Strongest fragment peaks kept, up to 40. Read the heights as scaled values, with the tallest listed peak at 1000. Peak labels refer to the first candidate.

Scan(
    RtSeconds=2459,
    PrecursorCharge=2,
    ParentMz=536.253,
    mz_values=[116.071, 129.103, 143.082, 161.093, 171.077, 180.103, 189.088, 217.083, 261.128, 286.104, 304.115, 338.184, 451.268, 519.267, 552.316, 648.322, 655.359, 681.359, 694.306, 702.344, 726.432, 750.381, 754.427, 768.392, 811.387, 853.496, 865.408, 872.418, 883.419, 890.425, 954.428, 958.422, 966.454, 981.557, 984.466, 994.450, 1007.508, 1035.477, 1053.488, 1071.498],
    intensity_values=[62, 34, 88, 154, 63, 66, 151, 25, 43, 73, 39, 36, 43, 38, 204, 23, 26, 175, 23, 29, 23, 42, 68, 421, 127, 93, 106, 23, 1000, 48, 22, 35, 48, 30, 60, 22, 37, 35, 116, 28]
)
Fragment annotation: 338.184 -> y2 +RY, 451.268 -> y3 +L, 552.316 -> y4 +T, 681.359 -> y5 +E, 768.392 -> y6 +S, 883.419 -> y7 +D, 984.466 -> y8 +T, 189.088 -> b2 +ST, 304.115 -> b3 +D, 890.425 -> b8, 750.381 -> y6-H2O, 865.408 -> y7-H2O, 966.454 -> y8-H2O, 171.077 -> b2-H2O, 286.104 -> b3-H2O, 872.418 -> b8-H2O, 161.093 -> a2, 1071.498 -> prec, 217.083 -> int. TD
First choice: STDSETLRY (99%)
Mods: none
Molecular formula: C44H70N12O19
Calculated monoisotopic mass: 1070.4880 Da
Intensity explained: 72%
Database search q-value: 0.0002
Likely interfering peptide: KLFHEVVQA, 2+, precursor 535.80. Ions: 655.359 -> b5, 754.427 -> b6, 853.496 -> b7, 981.557 -> b8

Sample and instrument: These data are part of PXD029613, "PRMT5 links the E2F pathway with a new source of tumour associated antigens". The sample derives from Homo sapiens. Sample details: strain: HCT116; material: colon cancer cells. No enzymatic digestion preceded the measurement of these peptides. MS used: Orbitrap Fusion Lumos.